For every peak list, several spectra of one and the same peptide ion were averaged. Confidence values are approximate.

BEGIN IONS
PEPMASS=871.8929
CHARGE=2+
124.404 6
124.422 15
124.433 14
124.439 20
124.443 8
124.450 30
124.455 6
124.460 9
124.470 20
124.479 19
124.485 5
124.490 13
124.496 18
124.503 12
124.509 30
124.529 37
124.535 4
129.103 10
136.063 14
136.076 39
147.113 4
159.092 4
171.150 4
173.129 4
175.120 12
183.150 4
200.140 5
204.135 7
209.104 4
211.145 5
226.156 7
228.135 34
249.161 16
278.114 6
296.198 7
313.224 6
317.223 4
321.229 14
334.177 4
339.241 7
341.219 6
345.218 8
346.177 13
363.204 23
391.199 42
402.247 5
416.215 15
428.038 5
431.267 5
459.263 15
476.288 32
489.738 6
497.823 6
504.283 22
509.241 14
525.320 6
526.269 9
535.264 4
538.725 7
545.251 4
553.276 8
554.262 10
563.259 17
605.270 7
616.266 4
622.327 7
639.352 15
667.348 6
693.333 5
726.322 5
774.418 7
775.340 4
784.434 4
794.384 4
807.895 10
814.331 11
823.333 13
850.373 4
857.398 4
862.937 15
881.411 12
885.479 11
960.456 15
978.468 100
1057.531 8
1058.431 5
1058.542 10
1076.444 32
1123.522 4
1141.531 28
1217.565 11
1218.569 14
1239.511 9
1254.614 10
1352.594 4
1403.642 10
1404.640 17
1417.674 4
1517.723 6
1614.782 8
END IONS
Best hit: GGIYLYPSTAS(+79.97)HPDGK 80%; alternatively GGIYLYPST(+79.97)ASHPDGK 15%
Too few site-determining ions to place the modification firmly.
Peak assignments for the leading candidate: 978.468 y10-H3PO4, 391.199 b4, 136.076 immonium Y, 228.135 b3, 1076.444 y10, 476.288 a5, 1141.531 y11-H3PO4, 363.204 a4, 504.283 b5, 416.215 y4, 639.352 a6, 881.411 y9-H3PO4, 129.103 y1-H2O, 1254.614 y12-H3PO4, 1239.511 y11, 553.276 y5, 538.725 y10²⁺, 204.135 y2, 667.348 b6, 489.738 y10-H3PO4²⁺, 200.140 a3, 1058.431 y10-H2O, 693.333 y7-H3PO4, 535.264 y5-H2O, 1417.674 y13-H3PO4, 794.384 y8-H3PO4, 1352.594 y12, 147.113 y1, 334.177 int GIY

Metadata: organism=Escherichia coli. Fragmentation technique: HCD.